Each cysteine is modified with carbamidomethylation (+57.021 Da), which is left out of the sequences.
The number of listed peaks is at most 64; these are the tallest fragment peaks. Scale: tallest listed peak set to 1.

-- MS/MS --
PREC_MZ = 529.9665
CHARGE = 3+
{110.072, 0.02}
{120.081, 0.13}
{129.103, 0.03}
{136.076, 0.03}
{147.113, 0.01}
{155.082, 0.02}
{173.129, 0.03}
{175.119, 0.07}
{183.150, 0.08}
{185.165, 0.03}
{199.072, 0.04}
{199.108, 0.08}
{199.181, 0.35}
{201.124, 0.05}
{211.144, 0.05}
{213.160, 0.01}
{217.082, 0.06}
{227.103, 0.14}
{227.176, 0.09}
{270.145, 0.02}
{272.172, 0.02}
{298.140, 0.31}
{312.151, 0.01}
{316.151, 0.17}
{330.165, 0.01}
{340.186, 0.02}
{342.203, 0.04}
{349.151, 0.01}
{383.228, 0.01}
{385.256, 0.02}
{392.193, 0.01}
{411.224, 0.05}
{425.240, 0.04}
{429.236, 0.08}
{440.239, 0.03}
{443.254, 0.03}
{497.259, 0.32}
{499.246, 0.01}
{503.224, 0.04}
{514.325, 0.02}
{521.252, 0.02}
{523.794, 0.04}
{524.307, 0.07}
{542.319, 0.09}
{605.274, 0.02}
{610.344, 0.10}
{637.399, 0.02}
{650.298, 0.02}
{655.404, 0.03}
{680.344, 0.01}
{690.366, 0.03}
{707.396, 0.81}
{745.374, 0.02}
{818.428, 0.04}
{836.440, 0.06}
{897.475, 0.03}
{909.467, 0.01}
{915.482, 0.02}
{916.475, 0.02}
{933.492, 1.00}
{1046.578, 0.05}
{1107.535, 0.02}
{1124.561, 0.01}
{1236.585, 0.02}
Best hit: LIDTVIPEPLGGAHR (80%); else LIDSIIPEPLGGAHR (20%)
Precursor neutral mass: 1586.878 Da
Ion assignments (top candidate):
mz,ion
933.492,y9
707.396,y7
199.181,a2
497.259,y5
298.140,DTV-H2O internal
316.151,DTV internal
227.103,PE internal
610.344,y6
227.176,b2
542.319,b5
199.108,PE-CO internal
429.236,IDTV internal
183.150,IP-CO internal
175.119,y1
524.307,b5-H2O
217.082,DT internal
836.440,y8
201.124,TV internal
211.144,IP internal
1046.578,y10
342.203,b3
818.428,y8-H2O
523.794,y10^2
425.240,b4-H2O
199.072,DT-H2O internal
185.165,VI-CO internal
655.404,b6
173.129,TV-CO internal
440.239,y4
690.366,y7-NH3
443.254,b4
110.072,imm H
340.186,IPE internal
916.475,y9-NH3
915.482,y9-H2O
514.325,a5
637.399,b6-H2O
330.165,IDT internal
213.160,VI internal

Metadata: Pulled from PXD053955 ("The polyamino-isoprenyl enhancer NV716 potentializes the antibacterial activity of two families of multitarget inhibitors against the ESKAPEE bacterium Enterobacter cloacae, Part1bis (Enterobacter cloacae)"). The sample originates from Enterobacter cloacae. Recorded for this sample: strain: ATCC 23355; material: cell lysate; extract: streptavidin enrichment of click-labelled proteins. Digestion was done with trypsin. MS instrument: Q Exactive Plus. Note that fragments of known charge are reported as if singly charged.